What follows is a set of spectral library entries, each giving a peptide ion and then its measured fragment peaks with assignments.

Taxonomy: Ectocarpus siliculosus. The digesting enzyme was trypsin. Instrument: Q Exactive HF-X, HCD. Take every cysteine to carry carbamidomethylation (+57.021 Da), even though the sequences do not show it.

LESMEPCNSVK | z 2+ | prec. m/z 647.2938
ion 102.055: 20 immonium E
ion 129.103: 19 y(1)-H2O
ion 143.082: 9
ion 147.113: 11 y(1)
ion 175.119: 20
ion 191.084: 13
ion 201.087: 11
ion 210.025: 10
ion 215.139: 69 a(2)
ion 219.080: 13
ion 243.134: 52 b(2)
ion 246.157: 11
ion 312.156: 11 b(3)-H2O
ion 314.164: 13
ion 330.167: 23 b(3)
ion 370.706: 20
ion 427.248: 20
ion 436.218: 16
ion 498.280: 12
ion 500.247: 11
ion 502.308: 11
ion 544.769: 13
ion 627.321: 100
ion 631.352: 22
ion 704.339: 83 y(6)
ion 712.407: 9
ion 740.404: 89
ion 760.396: 30
ion 825.490: 9
ion 833.381: 20 y(7)
ion 853.492: 27
ion 871.429: 12
ion 888.456: 29
ion 924.525: 16
ion 964.431: 10
ion 1017.497: 32
ion 1051.454: 53 y(9)
ion 1053.572: 12
ion 1088.532: 47
ion 1201.614: 12
Reliability: 0.99

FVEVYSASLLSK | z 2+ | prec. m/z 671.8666
ion 102.055: 6 immonium E
ion 110.072: 7
ion 120.081: 79 immonium F
ion 123.117: 12
ion 129.102: 19 y(1)-H2O
ion 130.065: 7
ion 130.087: 5 y(1)-NH3
ion 136.076: 33 immonium Y
ion 143.094: 5
ion 143.118: 4
ion 147.113: 11 y(1)
ion 159.092: 11
ion 171.113: 4
ion 175.119: 7
ion 183.113: 6 int SL-H2O
ion 183.149: 7
ion 185.165: 5
ion 201.124: 17 int SL
ion 202.083: 4
ion 202.107: 19
ion 219.149: 100 a(2)
ion 229.118: 13 int VE
ion 234.145: 10 y(2)
ion 240.135: 4
ion 247.144: 50 b(2)
ion 284.186: 6
ion 284.683: 5
ion 285.183: 7
ion 347.229: 9 y(3)
ion 376.187: 31 b(3)
ion 460.312: 4 y(4)
ion 475.254: 4 b(4)
ion 485.286: 5
ion 547.347: 8 y(5)
ion 618.385: 7 y(6)
ion 705.415: 17 y(7)
ion 830.502: 5
ion 868.478: 28 y(8)
ion 967.545: 12 y(9)
ion 1096.588: 21 y(10)
Reliability: 0.99

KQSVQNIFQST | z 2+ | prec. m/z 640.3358
ion 101.072: 28 immonium Q
ion 102.055: 10 y(1)-H2O
ion 110.072: 15
ion 120.066: 27 y(1)
ion 120.081: 100 immonium F
ion 129.103: 43
ion 136.076: 18
ion 143.118: 11
ion 147.113: 14
ion 165.103: 12
ion 171.077: 18
ion 175.120: 13
ion 187.145: 40
ion 189.087: 38 y(2)-H2O
ion 191.118: 19
ion 198.088: 9 int QS-H2O
ion 207.098: 45 y(2)
ion 215.139: 15
ion 216.099: 12 int QS
ion 219.115: 11
ion 240.134: 9 b(2)-NH3
ion 276.135: 40 int FQ
ion 282.110: 14
ion 300.120: 11
ion 317.146: 25 y(3)-H2O
ion 335.156: 11 y(3)
ion 343.187: 15 b(6)++
ion 385.731: 15
ion 399.728: 12 b(7)++
ion 443.264: 8 b(4)
ion 465.198: 8 y(4)-NH3
ion 487.252: 21
ion 542.296: 8
ion 571.322: 9 b(5)
ion 685.363: 32 b(6)
ion 781.422: 11 b(7)-NH3
ion 798.448: 49 b(7)
ion 803.404: 12
ion 945.520: 23 b(8)
ion 1073.566: 11 b(9)
Reliability: 0.99